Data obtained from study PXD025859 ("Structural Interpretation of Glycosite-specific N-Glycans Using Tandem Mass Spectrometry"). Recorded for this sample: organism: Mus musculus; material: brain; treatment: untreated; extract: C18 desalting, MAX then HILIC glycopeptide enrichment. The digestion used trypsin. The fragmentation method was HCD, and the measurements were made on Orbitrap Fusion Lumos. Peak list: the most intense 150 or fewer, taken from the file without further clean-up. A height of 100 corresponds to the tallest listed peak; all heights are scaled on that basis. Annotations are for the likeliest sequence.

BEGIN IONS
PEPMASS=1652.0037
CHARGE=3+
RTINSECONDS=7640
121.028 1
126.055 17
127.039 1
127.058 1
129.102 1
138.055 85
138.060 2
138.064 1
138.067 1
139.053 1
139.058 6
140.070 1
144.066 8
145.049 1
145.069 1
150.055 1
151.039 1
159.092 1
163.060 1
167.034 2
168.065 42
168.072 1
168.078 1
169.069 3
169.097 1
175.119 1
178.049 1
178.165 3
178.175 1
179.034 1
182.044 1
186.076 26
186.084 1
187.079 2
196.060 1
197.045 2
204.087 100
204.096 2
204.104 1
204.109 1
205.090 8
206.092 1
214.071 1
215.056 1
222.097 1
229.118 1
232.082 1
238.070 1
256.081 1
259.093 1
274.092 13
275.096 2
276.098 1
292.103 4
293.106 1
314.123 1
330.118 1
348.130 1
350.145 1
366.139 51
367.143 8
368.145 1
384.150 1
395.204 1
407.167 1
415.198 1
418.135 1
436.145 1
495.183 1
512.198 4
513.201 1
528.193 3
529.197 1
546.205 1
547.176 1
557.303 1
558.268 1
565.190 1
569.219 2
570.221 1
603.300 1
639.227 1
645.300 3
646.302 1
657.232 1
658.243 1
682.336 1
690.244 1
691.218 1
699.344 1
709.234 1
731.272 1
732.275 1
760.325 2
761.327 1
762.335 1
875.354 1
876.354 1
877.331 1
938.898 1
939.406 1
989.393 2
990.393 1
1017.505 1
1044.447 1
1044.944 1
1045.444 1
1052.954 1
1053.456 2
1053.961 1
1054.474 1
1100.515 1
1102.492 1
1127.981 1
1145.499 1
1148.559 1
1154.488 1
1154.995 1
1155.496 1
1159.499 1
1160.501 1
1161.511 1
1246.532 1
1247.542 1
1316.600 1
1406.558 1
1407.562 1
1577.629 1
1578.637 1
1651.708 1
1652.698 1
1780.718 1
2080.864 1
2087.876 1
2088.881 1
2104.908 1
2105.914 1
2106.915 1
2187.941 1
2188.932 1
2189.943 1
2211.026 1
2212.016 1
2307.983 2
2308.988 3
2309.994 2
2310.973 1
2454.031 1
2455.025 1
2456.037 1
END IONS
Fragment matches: y3 (395.20); y5 (645.30); y6 (760.33); y8 (989.39); y10 (1159.50); y11 (1246.53); y12 (1406.56); b3 (415.20); oxonium HexNAc fragment (138.06); oxonium HexNAc fragment (144.07); oxonium HexNAc-2H2O (168.07); oxonium HexNAc-H2O (186.08); oxonium HexNAc (204.09); oxonium HexHexNAc (366.14); oxonium HexHexNAcFuc (512.20); oxonium Hex2HexNAc (528.19); Y0 2+ (1052.95); Y1 (2307.98); oxonium HexNAc fragment isotope (145.07); oxonium HexNAc-2H2O isotope (169.07); oxonium HexNAc-H2O isotope (187.08); oxonium HexHexNAc isotope (367.14); oxonium HexHexNAc 2nd isotope (368.15); oxonium HexHexNAcFuc isotope (513.20); oxonium Hex2HexNAc isotope (529.20); y5 isotope (646.30); y6 isotope (761.33); y6 2nd isotope (762.34); y8 isotope (990.39); Y0 2+ isotope (1053.46); Y0 2+ 2nd isotope (1053.96); y10 isotope (1160.50); y10 2nd isotope (1161.51); y11 isotope (1247.54); y12 isotope (1407.56); Y1 isotope (2308.99); Y1 2nd isotope (2309.99)
Ranking:
1) LDWLGNC[Carbamidomethyl]SGLNDDSYGYR, glycosylated (about 2848 Da of glycan, composition uncertain), taking the precursor as the M+1 isotope peak, probability 90%
Precursor neutral mass: 4952.989 Da